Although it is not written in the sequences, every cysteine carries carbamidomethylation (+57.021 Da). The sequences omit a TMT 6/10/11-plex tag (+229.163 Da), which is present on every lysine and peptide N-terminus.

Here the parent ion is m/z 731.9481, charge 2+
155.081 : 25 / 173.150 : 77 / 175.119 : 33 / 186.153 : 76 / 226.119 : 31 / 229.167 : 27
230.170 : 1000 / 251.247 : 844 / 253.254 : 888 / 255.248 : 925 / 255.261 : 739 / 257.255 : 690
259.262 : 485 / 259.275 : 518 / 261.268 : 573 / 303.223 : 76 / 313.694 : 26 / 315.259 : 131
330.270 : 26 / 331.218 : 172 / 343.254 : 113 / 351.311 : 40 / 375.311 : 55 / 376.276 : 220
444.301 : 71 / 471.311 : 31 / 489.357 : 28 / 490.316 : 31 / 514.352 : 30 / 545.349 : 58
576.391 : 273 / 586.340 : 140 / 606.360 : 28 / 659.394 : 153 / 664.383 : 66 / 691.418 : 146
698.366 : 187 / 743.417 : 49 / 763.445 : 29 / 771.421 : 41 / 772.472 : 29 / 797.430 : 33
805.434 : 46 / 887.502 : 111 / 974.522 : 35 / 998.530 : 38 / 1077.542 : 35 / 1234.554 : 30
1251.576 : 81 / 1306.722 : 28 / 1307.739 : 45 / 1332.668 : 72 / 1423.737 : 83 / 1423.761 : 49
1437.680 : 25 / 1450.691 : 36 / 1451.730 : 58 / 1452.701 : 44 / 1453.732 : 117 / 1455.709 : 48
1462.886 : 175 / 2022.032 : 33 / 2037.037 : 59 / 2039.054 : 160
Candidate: TITNIN(+0.98)SIK
Estimated confidence: 90%
Modifications: deamidation on N6; Formula: C59[13C]8H117N13[15N]2O20; Calculated monoisotopic mass: 1461.8808 Da; Mass error: +0.6 ppm; Intensity explained: 24%; Bond coverage: 8 of 8; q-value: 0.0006; Protein: Uncharacterized protein (MGAL_10B022346, A0A8B6ETT5); Protein positions: 1413-1421; Precursor neutral mass: 1461.882 Da; Residues whose order the peaks leave open: none
Marked peaks: 230.17 = intact tag, 303.22 = a1, 331.22 = b1, 376.28 = y1, 444.30 = b2, 489.36 = y2, 545.35 = b3, 576.39 = y3, 659.39 = b4, 691.42 = y4, 772.47 = b5, 887.50 = b6, 1462.89 = precursor

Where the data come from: Material from Mytilus galloprovincialis was analysed. Sample details: material: oocytes; multiplexed conditions: seawater control, DMSO 1.5 M, ethylene glycol 1.5 M, each cryoprotectant with flash freezing or monitored slow freezing; fraction: 5. Proteolytic enzyme: trypsin. The data come from LTQ Orbitrap Elite.